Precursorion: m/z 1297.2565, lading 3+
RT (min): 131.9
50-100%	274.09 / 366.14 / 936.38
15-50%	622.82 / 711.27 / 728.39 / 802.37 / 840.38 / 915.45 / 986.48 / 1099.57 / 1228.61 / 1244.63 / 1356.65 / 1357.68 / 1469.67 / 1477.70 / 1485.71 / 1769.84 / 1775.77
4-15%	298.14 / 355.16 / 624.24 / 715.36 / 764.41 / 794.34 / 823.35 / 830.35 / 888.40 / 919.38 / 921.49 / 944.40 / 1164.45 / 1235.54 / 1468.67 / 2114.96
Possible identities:
#1 KLAGDMGELALEGAEGQVEGSAPDKEAGNQPQSSDGTASS picked at isotope +1 30%
#2 KLAGDMGELALEGAEGQ(deam)VEGSAPDKEAGNQPQSSDGTASS 30%
#3 KLAGDMGELALEGAEGQVEGSAPDKEAGN(deam)QPQSSDGTASS 10%
#4 KLAGDMGELALEGAEGQVEGSAPDKEAGNQ(deam)PQSSDGTASS 5%
Observed mass: 3888.748 Da (M+1 peak)
Assignments, taking the likeliest candidate:
y7	624.24
y8	711.27
b8	802.37
y18++	888.40
b9	915.45
y10-NH3	919.38
y10	936.38
b10	986.48
b11	1099.57
b12	1228.61
y13	1235.54
b14	1356.65
b30-NH3++	1468.67
b15	1485.71
b18	1769.84
y18	1775.77

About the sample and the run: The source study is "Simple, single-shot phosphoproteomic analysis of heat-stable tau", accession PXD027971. Species in the dataset: Macaca mulatta and Rattus norvegicus. Recorded for this sample: material: dorsolateral prefrontal cortex; time: 19.5 years of age; age group: aged, low tau phosphorylation; extract: heat-stable fraction, TiO2 phosphopeptide enrichment. Digested with trypsin. For these measurements the instrument was Q Exactive.